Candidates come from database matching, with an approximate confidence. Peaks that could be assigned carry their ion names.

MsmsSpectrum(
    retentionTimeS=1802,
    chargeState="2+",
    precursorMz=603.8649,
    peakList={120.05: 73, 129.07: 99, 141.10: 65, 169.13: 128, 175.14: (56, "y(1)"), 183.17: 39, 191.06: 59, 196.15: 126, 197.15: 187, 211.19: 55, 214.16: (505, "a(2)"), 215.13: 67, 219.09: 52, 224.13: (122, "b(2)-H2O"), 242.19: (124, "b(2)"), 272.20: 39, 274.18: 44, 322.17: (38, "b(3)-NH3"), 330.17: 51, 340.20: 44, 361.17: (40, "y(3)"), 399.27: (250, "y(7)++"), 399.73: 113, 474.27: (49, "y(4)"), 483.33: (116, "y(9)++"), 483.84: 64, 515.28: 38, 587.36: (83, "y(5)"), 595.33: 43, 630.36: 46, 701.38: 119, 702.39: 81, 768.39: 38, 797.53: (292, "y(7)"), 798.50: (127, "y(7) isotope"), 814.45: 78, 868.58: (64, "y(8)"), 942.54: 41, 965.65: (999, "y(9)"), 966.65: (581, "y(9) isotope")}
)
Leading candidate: QIPAPLIIGER
Reliability: very strong, 99%
Alternative assignments: n/a
Modifications: none | Molecular formula: C55H95N15O15 | Theoretical neutral mass: 1205.7132 Da | Mass error: +1.7 ppm | Matched intensity: 66% | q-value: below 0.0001 | Protein: Methionine synthase (Nmar_1267, A9A1I4) | Taxon: Nitrosopumilus maritimus | Residues the ladder does not order: Q1-I2, P5-L6, G9-E10

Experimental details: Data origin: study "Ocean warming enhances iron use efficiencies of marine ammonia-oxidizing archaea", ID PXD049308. Sampled organism(s): Nitrosopumilus maritimus SCM1. The sample: strain: SCM1; material: whole cells; medium: trace metal clean medium with 1 mM ammonia. The protein sample was treated with trypsin for digestion. Instrument = Orbitrap Fusion. Fragment m/z values are accurate only to about 0.5.